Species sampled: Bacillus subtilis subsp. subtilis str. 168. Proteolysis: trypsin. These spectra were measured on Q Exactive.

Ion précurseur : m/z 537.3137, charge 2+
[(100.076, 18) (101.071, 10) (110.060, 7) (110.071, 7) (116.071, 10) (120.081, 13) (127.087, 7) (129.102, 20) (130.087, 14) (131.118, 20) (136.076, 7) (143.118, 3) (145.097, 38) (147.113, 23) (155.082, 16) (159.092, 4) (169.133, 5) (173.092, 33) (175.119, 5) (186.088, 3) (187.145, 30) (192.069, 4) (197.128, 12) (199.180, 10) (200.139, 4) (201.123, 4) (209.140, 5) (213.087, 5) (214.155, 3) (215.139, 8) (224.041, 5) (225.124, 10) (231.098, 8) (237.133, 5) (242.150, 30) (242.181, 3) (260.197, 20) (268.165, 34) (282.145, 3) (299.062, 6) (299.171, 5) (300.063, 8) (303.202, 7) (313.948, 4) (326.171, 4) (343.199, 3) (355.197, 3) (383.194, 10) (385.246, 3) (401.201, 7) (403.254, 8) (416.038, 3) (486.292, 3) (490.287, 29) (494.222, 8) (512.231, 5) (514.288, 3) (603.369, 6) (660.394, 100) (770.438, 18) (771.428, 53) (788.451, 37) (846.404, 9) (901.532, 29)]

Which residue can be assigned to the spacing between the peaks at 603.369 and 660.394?
Subtraction gives 57.025, which matches the residue mass of glycine (G) (57.021).

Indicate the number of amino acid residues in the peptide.
A total of 10 residues.

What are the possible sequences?
ATLQGLSE(+14.02)LK (0.90)

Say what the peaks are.
immonium Q = 101.071, y1-H2O+ = 129.102, y1-NH3+ = 130.087, a2+ = 145.097, y1+ = 147.113, b2-H2O+ = 155.082, b2+ = 173.092, int QG = 186.088, int TL-CO = 187.145, int TL-H2O = 197.128, int LS = 201.123, int SE(+14.02)-H2O = 213.087, int LQ-CO = 214.155, int TL = 215.139, int SE(+14.02) = 231.098, int LQ = 242.150, y2+ = 260.197, b3-H2O+ = 268.165, int LQG = 299.171, int TLQ = 343.199, y3-H2O+ = 385.246, int GLSE(+14.02) = 401.201, y3+ = 403.254, y4+ = 490.287, y5+ = 603.369, y6+ = 660.394, y7-H2O+ = 770.438, y7-NH3+ = 771.428, y7+ = 788.451, y8+ = 901.532